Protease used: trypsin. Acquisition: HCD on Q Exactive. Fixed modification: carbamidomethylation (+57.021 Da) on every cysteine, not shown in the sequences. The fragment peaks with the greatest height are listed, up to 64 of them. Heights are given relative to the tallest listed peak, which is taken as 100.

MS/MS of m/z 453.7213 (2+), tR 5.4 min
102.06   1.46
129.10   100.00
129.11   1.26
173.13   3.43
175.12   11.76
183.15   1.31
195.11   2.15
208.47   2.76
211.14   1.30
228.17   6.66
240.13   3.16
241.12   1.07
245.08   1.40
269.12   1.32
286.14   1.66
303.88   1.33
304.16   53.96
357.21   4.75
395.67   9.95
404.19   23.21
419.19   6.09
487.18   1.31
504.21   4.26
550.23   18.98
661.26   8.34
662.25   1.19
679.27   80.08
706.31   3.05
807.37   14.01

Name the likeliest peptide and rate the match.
{"VKEMN(+0.98)ER": "near certain"}

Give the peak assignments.
175.12 = y1, 304.16 = y2, 419.19 = y3, 550.23 = y4, 679.27 = y5, 807.37 = y6, 404.19 = y6²⁺, 228.17 = b2, 357.21 = b3, 661.26 = y5-H2O, 395.67 = y6-NH3²⁺, 211.14 = b2-NH3, 245.08 = int. N(+0.98)E, 504.21 = int. KEMN(+0.98), 102.06 = immonium E